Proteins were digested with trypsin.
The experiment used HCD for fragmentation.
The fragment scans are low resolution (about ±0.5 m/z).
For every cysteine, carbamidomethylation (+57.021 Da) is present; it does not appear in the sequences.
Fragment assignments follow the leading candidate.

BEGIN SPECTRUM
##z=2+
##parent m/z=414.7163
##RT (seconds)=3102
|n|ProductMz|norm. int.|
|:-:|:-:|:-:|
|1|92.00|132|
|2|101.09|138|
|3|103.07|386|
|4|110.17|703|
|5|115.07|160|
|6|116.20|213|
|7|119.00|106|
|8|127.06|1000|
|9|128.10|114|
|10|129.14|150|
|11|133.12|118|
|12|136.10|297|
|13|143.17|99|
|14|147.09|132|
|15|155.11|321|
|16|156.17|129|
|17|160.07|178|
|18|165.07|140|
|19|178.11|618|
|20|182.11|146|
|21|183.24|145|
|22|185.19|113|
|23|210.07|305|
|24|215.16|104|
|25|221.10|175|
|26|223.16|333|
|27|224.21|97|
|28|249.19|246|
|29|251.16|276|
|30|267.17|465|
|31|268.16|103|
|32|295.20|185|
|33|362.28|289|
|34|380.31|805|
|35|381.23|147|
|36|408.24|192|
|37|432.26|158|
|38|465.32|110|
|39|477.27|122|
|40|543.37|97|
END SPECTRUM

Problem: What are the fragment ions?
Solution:
| m/z | ion |
|---|---|
| 182.11 | y1 +Y |
| 295.20 | y2 +L |
| 432.26 | y3 +H |
| 155.11 | b2 +GP |
| 127.06 | a2 |
| 110.17 | H immonium |
| 136.10 | Y immonium |

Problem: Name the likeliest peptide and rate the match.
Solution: GPLEHLY
Estimated confidence: very likely
Other possibilities: nothing close